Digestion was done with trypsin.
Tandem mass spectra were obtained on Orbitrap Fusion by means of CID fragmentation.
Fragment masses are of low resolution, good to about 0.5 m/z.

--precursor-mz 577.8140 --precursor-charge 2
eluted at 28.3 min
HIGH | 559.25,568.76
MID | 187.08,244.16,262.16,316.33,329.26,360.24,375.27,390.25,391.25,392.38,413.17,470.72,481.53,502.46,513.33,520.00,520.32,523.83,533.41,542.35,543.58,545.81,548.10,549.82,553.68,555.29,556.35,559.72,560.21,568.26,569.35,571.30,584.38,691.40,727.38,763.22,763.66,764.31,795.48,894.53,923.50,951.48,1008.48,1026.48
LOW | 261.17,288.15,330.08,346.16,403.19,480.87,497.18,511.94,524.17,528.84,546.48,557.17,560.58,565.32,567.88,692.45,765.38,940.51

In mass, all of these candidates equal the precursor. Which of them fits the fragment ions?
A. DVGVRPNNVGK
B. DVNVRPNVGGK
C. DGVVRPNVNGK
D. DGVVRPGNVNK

Result: B, DVNVRPNVGGK.

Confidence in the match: 99%
Fragment assignments: y3 at 261.17 | y4 at 360.24 | y6 at 571.30 | y7 at 727.38 | y9 at 940.51 | y9++ at 470.72 | y10++ at 520.32 | b3 at 329.26 | b5 at 584.38 | b7 at 795.48 | b8 at 894.53 | b9 at 951.48 | b10 at 1008.48 | y3-NH3 at 244.16 | a2 or y2-NH3 at 187.08 | y9-NH3 or a9 at 923.50 | precursor-H2O++ at 568.76